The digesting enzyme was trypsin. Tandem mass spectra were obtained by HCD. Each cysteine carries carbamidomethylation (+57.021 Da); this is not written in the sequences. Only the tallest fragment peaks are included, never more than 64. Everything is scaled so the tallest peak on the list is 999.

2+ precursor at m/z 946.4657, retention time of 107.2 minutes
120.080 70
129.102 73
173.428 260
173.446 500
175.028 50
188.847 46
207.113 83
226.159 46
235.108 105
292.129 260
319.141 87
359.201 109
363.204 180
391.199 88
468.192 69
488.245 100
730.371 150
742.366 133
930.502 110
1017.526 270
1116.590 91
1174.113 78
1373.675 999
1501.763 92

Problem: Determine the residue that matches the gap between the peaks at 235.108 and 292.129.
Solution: It works out to 57.021, which fits glycine (G) (residue mass 57.021).

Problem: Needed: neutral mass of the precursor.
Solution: The expression (m/z − 1.00728) × 2 evaluates to 1890.917 Da.

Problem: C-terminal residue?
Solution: Arginine, i.e. R.

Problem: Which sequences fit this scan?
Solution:
1. SFGVQPCVSTVLEEPSR [confident]

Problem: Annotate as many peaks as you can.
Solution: immonium F = 120.080, a2 = 207.113, b2 = 235.108, b3 = 292.129, y3 = 359.201, a4 = 363.204, b4 = 391.199, y4 = 488.245, y6 = 730.371, y13-H2O^2 = 742.366, y8 = 930.502, y9 = 1017.526, y10 = 1116.590, y12 = 1373.675

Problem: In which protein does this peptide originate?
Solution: F-box only protein 30 (Fbxo30, Q8BJL1), residues 587 to 603.

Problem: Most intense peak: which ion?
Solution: The ion y12 gives the peak at m/z 1373.675; it corresponds to the last 12 residues (PCVSTVLEEPSR), charge 1+.

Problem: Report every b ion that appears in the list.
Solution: b2, b3 and b4.

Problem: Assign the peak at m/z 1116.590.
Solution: For m/z 1116.590, the assignment is y10: the last 10 residues (VSTVLEEPSR), charge 1+.